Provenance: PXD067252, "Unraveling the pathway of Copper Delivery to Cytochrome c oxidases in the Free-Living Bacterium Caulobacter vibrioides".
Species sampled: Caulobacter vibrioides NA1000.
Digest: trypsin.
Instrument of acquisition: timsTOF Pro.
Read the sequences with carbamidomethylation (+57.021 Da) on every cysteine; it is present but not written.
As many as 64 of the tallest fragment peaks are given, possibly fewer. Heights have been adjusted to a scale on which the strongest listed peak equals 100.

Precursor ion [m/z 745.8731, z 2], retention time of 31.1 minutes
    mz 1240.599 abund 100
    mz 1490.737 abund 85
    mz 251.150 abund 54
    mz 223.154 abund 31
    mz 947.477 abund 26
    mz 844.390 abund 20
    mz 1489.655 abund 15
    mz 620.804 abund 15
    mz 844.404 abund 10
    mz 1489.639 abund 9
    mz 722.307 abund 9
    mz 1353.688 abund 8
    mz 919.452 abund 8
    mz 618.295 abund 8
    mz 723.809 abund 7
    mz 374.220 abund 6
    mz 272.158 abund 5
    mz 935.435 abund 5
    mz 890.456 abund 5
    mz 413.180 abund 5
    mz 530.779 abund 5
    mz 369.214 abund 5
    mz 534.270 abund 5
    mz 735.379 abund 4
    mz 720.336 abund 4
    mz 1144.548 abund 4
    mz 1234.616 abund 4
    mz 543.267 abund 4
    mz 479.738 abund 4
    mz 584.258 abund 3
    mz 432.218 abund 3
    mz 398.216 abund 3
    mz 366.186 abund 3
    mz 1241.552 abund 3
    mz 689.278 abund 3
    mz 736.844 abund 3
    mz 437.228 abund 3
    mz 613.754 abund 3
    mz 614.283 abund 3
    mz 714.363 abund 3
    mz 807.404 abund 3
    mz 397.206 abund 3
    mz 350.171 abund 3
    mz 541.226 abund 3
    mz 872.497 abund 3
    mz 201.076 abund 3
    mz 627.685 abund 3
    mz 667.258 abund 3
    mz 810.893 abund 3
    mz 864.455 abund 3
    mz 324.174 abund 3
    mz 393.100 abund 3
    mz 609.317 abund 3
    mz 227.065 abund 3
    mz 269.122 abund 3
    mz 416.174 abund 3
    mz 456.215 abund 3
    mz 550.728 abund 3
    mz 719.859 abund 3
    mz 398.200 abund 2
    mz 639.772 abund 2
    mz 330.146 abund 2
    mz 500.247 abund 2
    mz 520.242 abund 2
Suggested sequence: HIPGEIPEWEQR (confidence 99%)
Precursor error: +0.2 ppm; Intensity explained: 61%; Bonds covered: 6 of 11; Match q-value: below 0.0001; Species: Caulobacter vibrioides; Stretches of unproven order: P3-E5, P7-E8, E10-R12
Labelled peaks: 223.15: a2; 251.15: b2; 324.17: b6++; 397.21: int. IPGE; 413.18: int. PEW; 432.22: y3; 437.23: b8++; 534.27: b5; 618.30: y4; 620.80: y10++; 844.39: y6; 1240.60: y10; 1353.69: y11; 1490.74: precursor